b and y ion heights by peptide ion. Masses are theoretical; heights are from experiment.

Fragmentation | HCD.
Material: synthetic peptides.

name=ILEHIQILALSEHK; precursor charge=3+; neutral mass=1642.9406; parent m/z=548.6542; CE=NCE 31
mass/charge	I	ion
147.113	7.0	y1+
227.175	13.0	b2+
250.627	2.0	y4++
284.172	26.0	y2+
307.169	6.0	y5++
342.687	6.0	y6++
356.218	1.0	b3+
367.713	22.0	b6++
399.229	8.0	y7++
413.214	6.0	y3+
424.255	7.0	b7++
480.797	2.0	b8++
493.277	16.0	b4+
500.246	42.0	y4+
516.316	2.0	b9++
576.343	1.0	y10++
606.361	16.0	b5+
613.330	44.0	y5+
644.872	22.0	y11++
684.367	100.0	y6+
709.394	19.0	y12++
734.420	80.0	b6+
765.936	37.0	y13++
797.452	35.0	y7+
847.504	64.0	b7+
910.536	14.0	y8+
960.588	9.0	b8+
1031.625	12.0	b9+
1038.594	13.0	y9+
1151.678	8.0	y10+
$$$$

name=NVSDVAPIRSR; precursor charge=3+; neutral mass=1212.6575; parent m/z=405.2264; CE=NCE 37
mass/charge	I	ion
175.119	28.0	y1+
209.630	1.0	y3++
214.119	9.0	b2+
262.151	9.0	y2+
314.698	55.0	y5++
350.217	58.0	y6++
399.751	100.0	y7++
418.252	3.0	y3+
457.264	20.0	y8++
500.780	67.0	y9++
531.336	2.0	y4+
550.315	4.0	y10++
628.389	24.0	y5+
699.426	9.0	y6+
$$$$

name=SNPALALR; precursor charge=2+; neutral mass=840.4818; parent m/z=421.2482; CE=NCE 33
mass/charge	I	ion
175.119	58.0	y1+
202.082	27.0	b2+
288.203	22.0	y2+
299.135	2.0	b3+
320.711	41.0	y6++
359.240	21.0	y3+
472.324	54.0	y4+
543.361	65.0	y5+
640.414	100.0	y6+
$$$$

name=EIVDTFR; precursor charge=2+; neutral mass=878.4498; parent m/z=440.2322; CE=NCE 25
mass/charge	I	ion
175.119	3.0	y1+
243.134	14.0	b2+
319.169	13.0	y5++
322.187	7.0	y2+
423.235	17.0	y3+
538.262	100.0	y4+
637.330	56.0	y5+
$$$$

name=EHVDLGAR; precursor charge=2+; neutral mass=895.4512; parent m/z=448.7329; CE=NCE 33
mass/charge	I	ion
175.119	14.0	y1+
246.156	2.0	y2+
267.109	56.0	b2+
303.178	15.0	y3+
366.177	11.0	b3+
384.212	36.0	y7++
416.262	73.0	y4+
481.204	2.0	b4+
531.289	85.0	y5+
630.357	100.0	y6+
651.310	2.0	b6+
767.416	3.0	y7+
$$$$

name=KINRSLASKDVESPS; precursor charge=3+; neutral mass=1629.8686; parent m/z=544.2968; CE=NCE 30
mass/charge	I	ion
203.103	100.0	y2+
290.135	17.0	y3+
356.727	3.0	b6++
392.245	4.0	b7++
557.322	13.0	b10++
606.857	10.0	b11++
671.378	28.0	b12++
695.352	8.0	y13++
712.446	3.0	b6+
714.894	81.0	b13++
751.894	13.0	y14++
783.484	6.0	b7+
870.516	4.0	b8+
$$$$

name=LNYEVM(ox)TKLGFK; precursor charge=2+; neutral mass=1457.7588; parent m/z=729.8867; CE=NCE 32
mass/charge	I	ion
147.113	26.0	y1+
228.134	100.0	b2+
294.181	10.0	y2+
351.203	24.0	y3+
391.198	24.0	b3+
464.287	23.0	y4+
470.270	15.0	y8++
520.240	13.0	b4+
534.792	5.0	y9++
592.382	11.0	y5+
616.323	36.0	y10++
619.309	2.0	b5+
656.834	2.0	b11++
673.345	20.0	y11++
693.429	26.0	y6+
840.465	36.0	y7+
939.533	42.0	y8+
995.487	3.0	b8+
1068.576	33.0	y9+
1231.639	26.0	y10+
1312.661	3.0	b11+
1345.682	4.0	y11+
$$$$

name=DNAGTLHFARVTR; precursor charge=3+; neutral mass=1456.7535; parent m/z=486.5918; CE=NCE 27
mass/charge	I	ion
175.119	5.0	y1+
230.077	36.0	b2+
301.114	6.0	b3+
301.690	1.0	y5++
375.224	5.0	y6++
443.754	18.0	y7++
500.296	24.0	y8++
550.820	24.0	y9++
579.331	100.0	y10++
591.804	4.0	b11++
614.849	76.0	y11++
671.871	2.0	y12++
$$$$